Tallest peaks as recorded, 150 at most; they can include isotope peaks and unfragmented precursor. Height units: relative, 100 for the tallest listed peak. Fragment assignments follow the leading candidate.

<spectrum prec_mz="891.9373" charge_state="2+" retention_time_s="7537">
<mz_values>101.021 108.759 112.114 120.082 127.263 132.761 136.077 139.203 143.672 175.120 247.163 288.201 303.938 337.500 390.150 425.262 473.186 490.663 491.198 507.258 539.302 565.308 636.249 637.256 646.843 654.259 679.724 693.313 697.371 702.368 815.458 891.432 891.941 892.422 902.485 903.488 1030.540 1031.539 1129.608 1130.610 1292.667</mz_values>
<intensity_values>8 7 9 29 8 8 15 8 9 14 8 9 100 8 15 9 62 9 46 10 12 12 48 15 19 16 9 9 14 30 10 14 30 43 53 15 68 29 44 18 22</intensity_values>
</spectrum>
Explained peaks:
imm F 120.082
imm Y 136.077
y1 175.120
y2 288.201
b3 390.150
y3 425.262
b4-H2O 473.186
b4 491.198
y8-NH3^2 507.258
y4 539.302
y9^2 565.308
b5-H2O 636.249
b5-H2O isotope 637.256
y10^2 646.843
b5 654.259
y11^2 697.371
y5 702.368
y6 815.458
p^2 891.941
y7 902.485
y7 isotope 903.488
y8 1030.540
y8 isotope 1031.539
y9 1129.608
y9 isotope 1130.610
y10 1292.667
Suggested sequence: C[Pyro-carbamidomethyl]VFTYVQSLYNHLR - 70%

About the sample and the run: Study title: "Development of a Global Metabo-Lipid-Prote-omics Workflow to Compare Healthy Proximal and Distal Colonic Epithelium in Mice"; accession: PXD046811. The material is from Mus musculus. The sample: genotype: wild type; health: healthy. Peptides were produced with trypsin as the protease. Precursors were fragmented using HCD; instrument: Q Exactive HF-X.